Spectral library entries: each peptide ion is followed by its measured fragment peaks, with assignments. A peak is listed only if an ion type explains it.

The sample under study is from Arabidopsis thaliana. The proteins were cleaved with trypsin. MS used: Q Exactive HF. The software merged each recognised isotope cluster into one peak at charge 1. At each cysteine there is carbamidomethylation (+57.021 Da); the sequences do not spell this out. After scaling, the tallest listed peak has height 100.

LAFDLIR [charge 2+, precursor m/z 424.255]
[86.097, 100] [L/I immonium] / [120.081, 22] [F immonium] / [157.133, 52] [a2] / [175.119, 10] [y1] / [185.128, 32] [b2]
[235.108, 3] [internal FD-CO] / [263.102, 3] [internal FD] / [271.177, 2] [y2-NH3] / [288.203, 4] [y2] / [376.187, 2] [internal FDL]
[401.286, 18] [y3] / [516.313, 20] [y4] / [663.382, 48] [y5] / [734.420, 20] [y6]
Confidence: 0.99

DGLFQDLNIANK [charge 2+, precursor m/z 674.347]
[120.081, 66] [F immonium] / [129.102, 22] [y1-H2O] / [147.113, 15] [y1] / [173.056, 14] [b2] / [228.134, 15] [internal LN]
[258.145, 34] [a3] / [261.156, 37] [y2] / [276.135, 23] [internal FQ] / [286.140, 100] [b3] / [332.193, 48] [y3]
[343.161, 12] [internal DLN] / [391.161, 10] [internal FQD] / [433.208, 10] [b4] / [445.278, 16] [y4] / [523.268, 8] [y9-NH3++]
[559.321, 23] [y5] / [672.406, 25] [y6] / [787.432, 76] [y7] / [898.465, 34] [y8-NH3] / [915.489, 63] [y8]
[1062.560, 77] [y9]
Confidence: 0.99

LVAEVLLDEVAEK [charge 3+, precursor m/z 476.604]
[129.103, 11] [y1-H2O] / [130.087, 8] [y1-NH3] / [147.113, 18] [y1] / [171.113, 9] [internal VA] / [173.091, 8] [internal AE-CO]
[185.165, 29] [a2] / [201.087, 28] [internal AE] / [201.122, 8] [internal EV-CO] / [213.159, 25] [b2] / [217.083, 7] [internal DE-CO]
[229.118, 19] [internal EV] / [245.077, 18] [internal DE] / [258.144, 11] [y2-H2O] / [276.155, 15] [y2] / [284.197, 11] [b3]
[300.155, 52] [internal VAE] / [342.204, 7] [internal EVL] / [344.144, 15] [internal DEV] / [347.192, 43] [y3] / [358.160, 7] [internal LDE]
[385.243, 13] [a4] / [399.222, 14] [internal VAEV] / [413.239, 70] [b4] / [415.183, 9] [internal DEVA] / [446.261, 30] [y4]
[484.311, 16] [a5] / [512.308, 40] [b5] / [557.292, 8] [y5-H2O] / [575.303, 28] [y5] / [625.392, 12] [b6]
[690.330, 100] [y6] / [803.413, 52] [y7] / [916.494, 11] [y8]
Confidence: 0.99

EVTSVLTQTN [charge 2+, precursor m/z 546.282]
[86.097, 73] [L/I immonium] / [87.056, 10] [N immonium] / [101.071, 14] [Q immonium] / [102.055, 11] [a1] / [133.061, 100] [y1]
[201.123, 70] [a2] / [211.108, 16] [b2-H2O] / [212.103, 13] [internal TQ-H2O] / [216.098, 14] [y2-H2O] / [217.082, 18] [y2-NH3]
[229.118, 26] [b2] / [230.114, 28] [internal TQ] / [234.109, 71] [y2] / [312.155, 24] [b3-H2O] / [330.162, 14] [b3]
[344.155, 18] [y3-H2O] / [362.170, 10] [y3] / [399.187, 25] [b4-H2O] / [445.204, 13] [y4-H2O] / [498.256, 31] [b5-H2O]
[558.291, 12] [y5-H2O] / [611.335, 9] [b6-H2O]
Confidence: 0.99